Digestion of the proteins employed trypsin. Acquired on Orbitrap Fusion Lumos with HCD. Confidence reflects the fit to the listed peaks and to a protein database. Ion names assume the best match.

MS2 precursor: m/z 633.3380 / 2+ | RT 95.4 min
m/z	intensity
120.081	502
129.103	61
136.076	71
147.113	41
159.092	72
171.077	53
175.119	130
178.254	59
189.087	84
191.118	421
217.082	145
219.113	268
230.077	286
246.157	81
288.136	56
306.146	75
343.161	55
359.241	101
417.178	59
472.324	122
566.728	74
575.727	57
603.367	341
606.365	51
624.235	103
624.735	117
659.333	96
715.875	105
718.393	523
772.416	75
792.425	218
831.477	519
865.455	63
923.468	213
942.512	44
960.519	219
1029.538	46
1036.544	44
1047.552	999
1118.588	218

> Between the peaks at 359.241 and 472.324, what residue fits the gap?
Observed difference: 113.083. Matching residue: leucine or isoleucine (L/I). Residue mass: 113.084.

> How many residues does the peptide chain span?
Peptide length = 11 residues.

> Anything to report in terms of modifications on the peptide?
No.

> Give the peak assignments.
[(175.12, "y1 +R"), (246.16, "y2 +A"), (359.24, "y3 +L"), (472.32, "y4 +L"), (603.37, "y5 +M"), (718.39, "y6 +D"), (831.48, "y7 +L"), (960.52, "y8 +E"), (1047.55, "y9 +S"), (1118.59, "y10 +A"), (219.11, "b2 +FA"), (306.15, "b3 +S"), (942.51, "y8-H2O"), (1029.54, "y9-H2O"), (288.14, "b3-H2O"), (417.18, "b4-H2O"), (191.12, "a2"), (189.09, "int(SE-CO)"), (217.08, "int(SE)"), (120.08, "imm(F)")]

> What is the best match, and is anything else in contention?
FASELDMLLAR [very likely]